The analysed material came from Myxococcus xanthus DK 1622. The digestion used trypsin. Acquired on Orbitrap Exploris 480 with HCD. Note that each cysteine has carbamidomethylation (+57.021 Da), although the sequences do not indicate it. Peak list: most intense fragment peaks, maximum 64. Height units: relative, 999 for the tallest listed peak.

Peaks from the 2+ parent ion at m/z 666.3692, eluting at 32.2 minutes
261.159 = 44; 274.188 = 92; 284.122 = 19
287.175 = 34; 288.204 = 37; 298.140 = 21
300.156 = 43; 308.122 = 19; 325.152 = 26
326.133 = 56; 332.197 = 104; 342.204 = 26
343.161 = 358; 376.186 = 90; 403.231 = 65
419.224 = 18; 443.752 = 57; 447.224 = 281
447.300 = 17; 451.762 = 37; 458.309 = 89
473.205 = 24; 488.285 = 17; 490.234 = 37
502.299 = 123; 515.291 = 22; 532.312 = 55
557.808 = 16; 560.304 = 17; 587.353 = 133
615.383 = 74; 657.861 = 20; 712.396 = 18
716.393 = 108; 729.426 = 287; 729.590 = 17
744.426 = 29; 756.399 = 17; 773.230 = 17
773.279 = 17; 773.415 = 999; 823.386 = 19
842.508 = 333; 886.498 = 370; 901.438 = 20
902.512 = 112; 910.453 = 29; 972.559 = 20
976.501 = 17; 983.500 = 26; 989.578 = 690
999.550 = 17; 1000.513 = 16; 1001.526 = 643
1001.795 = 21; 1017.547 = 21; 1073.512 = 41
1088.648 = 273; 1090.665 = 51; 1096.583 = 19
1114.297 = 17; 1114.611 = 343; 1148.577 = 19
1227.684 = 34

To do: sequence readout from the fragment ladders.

The precursor's neutral mass is 1330.724 Da, given m/z 666.3692 and charge 2+.

From a start of water plus a proton (19.018), the y ions read from the C-terminal end:
y2 274.188: +255.170 = possibly R + V (order not shown)
y3 403.231: +129.043 = E
y4 502.299: +99.068 = V
y5 615.383: +113.084 = L/I
y6 729.426: +114.043 = N
y7 842.508: +113.082 = L/I
y8 989.578: +147.070 = F
y9 1088.648: +99.070 = V
The last y ion falls 243.08 short of MH+, which corresponds to possibly D + Q, or E + N, or G + W (order not shown)

b ladder (N-terminus first), start = proton (1.007):
b 343.161: +342.154 = residues not identified by this step
b 490.234: +147.073 = F

Together the steps give (243.08 Da)VFLNLVE(255.170 Da), with each open stretch written as its mass. Any L could be I.

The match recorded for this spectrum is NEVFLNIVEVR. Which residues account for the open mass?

NE accounts for the 243.08 gap (calc. 243.086).
VR accounts for the 255.170 gap (calc. 255.170).
Its calculated mass is 1330.725 Da, and the precursor gives 1330.724.

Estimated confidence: confident, 99%
Labelled peaks:
y2: 274.188
b3-18: 325.152
b3-17: 326.133
int. IVE: 342.204
b3: 343.161
int. EVF: 376.186
y3: 403.231
b4-17: 473.205
int. FLNI: 488.285
b4: 490.234
y4: 502.299
y5: 615.383
precursor-17^2: 657.861
y6-17: 712.396
y6: 729.426
y7: 842.508
y8-17: 972.559
y8: 989.578
y9: 1088.648